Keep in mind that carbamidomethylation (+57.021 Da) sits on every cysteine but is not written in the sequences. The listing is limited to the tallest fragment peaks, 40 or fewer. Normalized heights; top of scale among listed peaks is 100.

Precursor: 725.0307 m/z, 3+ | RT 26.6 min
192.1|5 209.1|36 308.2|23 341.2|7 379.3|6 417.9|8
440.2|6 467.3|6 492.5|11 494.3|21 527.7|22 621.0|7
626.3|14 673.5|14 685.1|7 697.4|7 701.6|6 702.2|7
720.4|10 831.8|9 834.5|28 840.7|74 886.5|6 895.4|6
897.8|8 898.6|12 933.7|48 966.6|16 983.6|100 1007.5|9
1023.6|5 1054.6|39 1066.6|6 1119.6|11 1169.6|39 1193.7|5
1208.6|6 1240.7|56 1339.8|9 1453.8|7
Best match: AHVADPENVADAPGRPPNFAK (firm, 99%)
Mods: none
Elemental formula: C95H145N29O30
Theoretical neutral mass: 2172.0712 Da
Precursor error: -0.4 ppm
Matched intensity: 83%
Bonds covered: 13 of 20
Measured neutral mass: 2172.070 Da
Explained peaks: 209.1 b2, 308.2 b3, 379.3 b4, 417.9 b8++, 467.3 b9++, 492.5 y9++, 494.3 b5, 621.0 y12++, 673.5 y6, 701.6 y20+++, 720.4 b7, 831.8 y16-H2O++, 834.5 b8, 840.7 y16++, 886.5 y8, 897.8 y17++, 933.7 y18++, 966.6 y9-NH3, 983.6 y9, 1054.6 y10, 1119.6 b11, 1169.6 y11, 1240.7 y12, 1339.8 y13, 1453.8 y14

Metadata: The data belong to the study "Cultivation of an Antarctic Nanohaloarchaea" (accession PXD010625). The sample: run type: fraction series; organism: Candidatus Nanohaloarchaeum antarcticus with Halorubrum lacusprofundi (enrichment co-culture); material: cells (whole cell protein extract); extract: SDS-PAGE gel slice, in-gel trypsin digest; fraction: gel slice 95-175 kDa. Digested with trypsin. Instrument for these spectra: Orbitrap Fusion Lumos. Fragment masses are of low resolution, good to about 0.5 m/z.